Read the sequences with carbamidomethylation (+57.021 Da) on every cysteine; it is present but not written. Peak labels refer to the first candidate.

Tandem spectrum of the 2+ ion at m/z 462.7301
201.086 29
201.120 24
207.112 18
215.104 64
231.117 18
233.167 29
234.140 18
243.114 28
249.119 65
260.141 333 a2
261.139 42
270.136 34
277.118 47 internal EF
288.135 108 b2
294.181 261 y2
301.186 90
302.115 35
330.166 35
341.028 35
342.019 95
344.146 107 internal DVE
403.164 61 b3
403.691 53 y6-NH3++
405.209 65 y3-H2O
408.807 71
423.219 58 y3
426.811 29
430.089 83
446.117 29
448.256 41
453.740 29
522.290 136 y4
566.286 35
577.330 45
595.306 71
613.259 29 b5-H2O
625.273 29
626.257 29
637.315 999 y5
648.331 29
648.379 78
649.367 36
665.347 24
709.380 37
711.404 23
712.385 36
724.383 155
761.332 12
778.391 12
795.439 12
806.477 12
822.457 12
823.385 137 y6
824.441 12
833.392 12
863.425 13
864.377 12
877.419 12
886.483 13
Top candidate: TWDVEFK
Assignment confidence: 90%
Elemental formula: C44H61N9O13
Calculated monoisotopic mass: 923.4389 Da
Share of listed intensity explained: 58%
Backbone bonds with an ion: 5 of 6
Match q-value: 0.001
Precursor neutral mass: 923.446 Da

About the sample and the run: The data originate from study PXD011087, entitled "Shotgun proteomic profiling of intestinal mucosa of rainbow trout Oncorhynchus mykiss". Origin (species): Oncorhynchus mykiss. Recorded for this sample: material: posterior intestinal mucosa; treatment: mock exposure (sterile tryptic soya broth); time: 3 days post exposure; extract: FASP tryptic digest. Digestion protease: trypsin. Instrument used: TripleTOF 5600.